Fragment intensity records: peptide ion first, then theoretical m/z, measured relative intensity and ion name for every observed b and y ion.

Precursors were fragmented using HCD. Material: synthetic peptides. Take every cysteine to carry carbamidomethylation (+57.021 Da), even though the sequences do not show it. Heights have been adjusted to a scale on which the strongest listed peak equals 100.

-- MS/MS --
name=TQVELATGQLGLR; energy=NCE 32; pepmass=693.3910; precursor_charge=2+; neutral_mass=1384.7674
175.12   6 [y_1] | 230.11   100 [b_2] |
288.20   1 [y_2] | 329.18   22 [b_3] |
345.22   8 [y_3] | 372.72   1 [y_7++] |
458.22   13 [b_4] | 458.31   5 [y_4] |
464.78   1 [y_9++] | 571.31   3 [b_5] |
586.37   4 [y_5] | 642.35   3 [b_6] |
643.39   24 [y_6] | 743.39   1 [b_7] |
744.44   41 [y_7] | 800.41   1 [b_8] |
815.47   58 [y_8] | 928.56   39 [y_9] |
1041.56   1 [b_10] | 1057.60   49 [y_10] |
1156.67   51 [y_11] | 1284.73   1 [y_12]

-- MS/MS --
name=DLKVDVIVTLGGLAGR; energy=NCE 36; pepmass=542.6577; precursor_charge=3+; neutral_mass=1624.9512
175.12   8 [y_1] | 229.12   1 [b_2] |
232.14   4 [y_2] | 303.18   7 [y_3] |
357.21   2 [b_3] | 392.23   1 [b_7++] |
416.26   3 [y_4] | 456.28   7 [b_4] |
473.28   19 [y_5] | 492.29   3 [b_9++] |
530.30   100 [y_6] | 571.31   9 [b_5] |
643.39   23 [y_7] | 670.38   29 [b_6] |
744.44   26 [y_8] | 783.46   26 [b_7] |
843.50   8 [y_9] | 882.53   5 [b_8] |
983.58   2 [b_9]

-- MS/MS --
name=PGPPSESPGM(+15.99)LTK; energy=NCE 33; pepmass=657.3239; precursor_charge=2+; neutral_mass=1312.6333
147.11   10 [y_1] | 155.08   35 [b_2] |
248.16   8 [y_2] | 252.13   7 [b_3] |
349.19   4 [b_4] | 361.24   3 [y_3] |
436.22   2 [b_5] | 531.76   16 [y_10++] |
565.26   2 [b_6] | 580.29   100 [y_11++] |
608.80   7 [y_12++] | 652.29   4 [b_7] |
662.35   12 [y_6] | 749.39   8 [y_7] |
878.43   4 [y_8] | 965.46   7 [y_9] |
1062.51   29 [y_10] | 1159.57   3 [y_11] |
1216.59   7 [y_12]

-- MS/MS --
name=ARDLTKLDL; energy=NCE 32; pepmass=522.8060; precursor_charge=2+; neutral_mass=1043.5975
132.10   8 [y_1] | 228.15   4 [b_2] |
247.13   37 [y_2] | 343.20   4 [b_6++] |
360.21   4 [y_3] | 399.75   59 [b_7++] |
456.26   10 [b_4] | 457.26   100 [b_8++] |
487.29   1 [y_8++] | 488.31   5 [y_4] |
557.30   44 [b_5] | 589.36   2 [y_5] |
685.40   78 [b_6] | 702.44   1 [y_6] |
798.48   21 [b_7] | 817.47   2 [y_7] |
913.51   5 [b_8]

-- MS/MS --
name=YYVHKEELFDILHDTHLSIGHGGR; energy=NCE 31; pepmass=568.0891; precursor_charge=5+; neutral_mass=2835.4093
175.12   22 [y_1] | 213.61   35 [y_4++] |
242.12   20 [y_5++] | 289.16   44 [y_3] |
298.67   14 [y_6++] | 311.84   4 [y_9+++] |
327.13   52 [b_2] | 342.18   25 [y_7++] |
345.52   15 [y_10+++] | 398.72   34 [y_8++] |
410.70   6 [b_6++] | 426.22   41 [y_4] |
429.55   48 [y_12+++] | 467.24   48 [y_13+++] |
467.25   48 [y_9++] | 475.22   11 [b_7++] |
483.24   100 [y_5] | 504.94   25 [y_14+++] |
517.78   39 [y_10++] | 531.77   18 [b_8++] |
543.28   43 [y_15+++] | 563.29   6 [b_13+++] |
575.29   45 [y_11++] | 592.30   65 [y_16+++] |
596.33   34 [y_6] | 601.63   8 [b_14+++] |
630.00   13 [y_17+++] | 643.82   99 [y_12++] |
662.81   31 [b_10++] | 681.00   9 [b_16+++] |
683.36   76 [y_7] | 691.36   14 [b_5] |
700.36   41 [y_13++] | 716.03   9 [y_19+++] |
719.36   18 [b_11++] | 756.91   13 [y_14++] |
758.73   30 [y_20+++] | 796.44   19 [y_8] |
804.41   15 [b_20+++] | 804.41   15 [y_21+++] |
814.42   21 [y_15++] | 1034.55   8 [y_10]

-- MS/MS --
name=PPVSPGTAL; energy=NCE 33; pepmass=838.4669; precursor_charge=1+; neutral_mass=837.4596
195.11   11 [b_2] | 203.14   3 [y_2] |
294.18   30 [b_3] | 304.19   2 [y_3] |
361.21   2 [y_4] | 381.21   100 [b_4] |
458.26   86 [y_5] | 478.27   3 [b_5] |
535.29   6 [b_6] | 545.29   35 [y_6] |
636.34   10 [b_7] | 707.37   13 [b_8] |
741.41   15 [y_8]

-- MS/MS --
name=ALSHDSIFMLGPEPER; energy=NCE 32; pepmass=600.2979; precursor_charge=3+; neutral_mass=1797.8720
175.12   10 [y_1] | 185.13   1 [b_2] |
201.11   1 [y_3++] | 272.16   1 [b_3] |
304.16   1 [y_2] | 314.16   29 [y_5++] |
342.67   9 [y_6++] | 362.68   1 [b_7++] |
399.21   2 [y_7++] | 401.21   50 [y_3] |
409.22   2 [b_4] | 436.22   3 [b_8++] |
464.73   1 [y_8++] | 501.74   1 [b_9++] |
524.25   5 [b_5] | 530.26   11 [y_4] |
586.79   1 [b_11++] | 611.28   10 [b_6] |
627.31   67 [y_5] | 635.32   1 [b_12++] |
684.33   100 [y_6] | 724.36   21 [b_7] |
764.37   1 [y_13++] | 797.42   27 [y_7] |
871.43   47 [b_8] | 928.46   7 [y_8] |
1002.47   26 [b_9] | 1075.52   1 [y_9] |
1115.56   2 [b_10] | 1172.58   2 [b_11]

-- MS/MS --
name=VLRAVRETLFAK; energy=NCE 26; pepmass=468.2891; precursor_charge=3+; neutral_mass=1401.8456
147.11   40 [y_1] | 213.16   1 [b_2] |
218.15   11 [y_2] | 348.24   5 [b_6++] |
365.22   2 [y_3] | 369.26   1 [b_3] |
412.76   2 [b_7++] | 463.28   10 [b_8++] |
478.30   1 [y_4] | 517.80   2 [y_9++] |
519.82   19 [b_9++] | 593.36   49 [b_10++] |
595.85   1 [y_10++] | 628.88   100 [b_11++] |
708.39   1 [y_6]

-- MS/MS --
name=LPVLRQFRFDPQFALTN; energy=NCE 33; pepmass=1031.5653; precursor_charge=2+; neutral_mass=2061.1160
133.06   1 [y_1] | 211.14   2 [b_2] |
234.11   5 [y_2] | 310.21   2 [b_3] |
347.19   1 [y_3] | 505.82   2 [b_8++] |
565.30   2 [y_5] | 579.40   3 [b_5] |
636.86   100 [b_10++] | 685.39   2 [b_11++] |
749.42   3 [b_12++] | 790.41   27 [y_7] |
822.95   3 [b_13++] | 854.52   1 [b_7] |
858.47   5 [b_14++] | 915.01   4 [b_15++] |
965.54   4 [b_16++] | 975.02   5 [y_16++] |
1010.63   2 [b_8] | 1157.69   1 [b_9] |
1272.72   40 [b_10] | 1355.67   1 [y_11]

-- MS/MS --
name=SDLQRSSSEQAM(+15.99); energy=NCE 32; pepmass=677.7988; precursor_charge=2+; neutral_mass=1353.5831
166.05   100 [y_1] | 237.09   41 [y_2] |
495.73   8 [b_9++] | 600.31   7 [b_5] |
774.37   13 [b_7] | 861.41   11 [b_8] |
911.39   8 [y_8] | 990.45   50 [b_9] |
1118.51   50 [b_10] | 1189.54   42 [b_11]

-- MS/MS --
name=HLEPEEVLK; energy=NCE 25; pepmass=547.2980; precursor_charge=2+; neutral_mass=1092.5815
147.11   100 [y_1] | 251.15   99 [b_2] |
260.20   39 [y_2] | 380.19   26 [b_3] |
714.40   46 [y_6] | 834.40   54 [b_7] |
843.45   98 [y_7] | 947.48   19 [b_8] |
956.53   44 [y_8]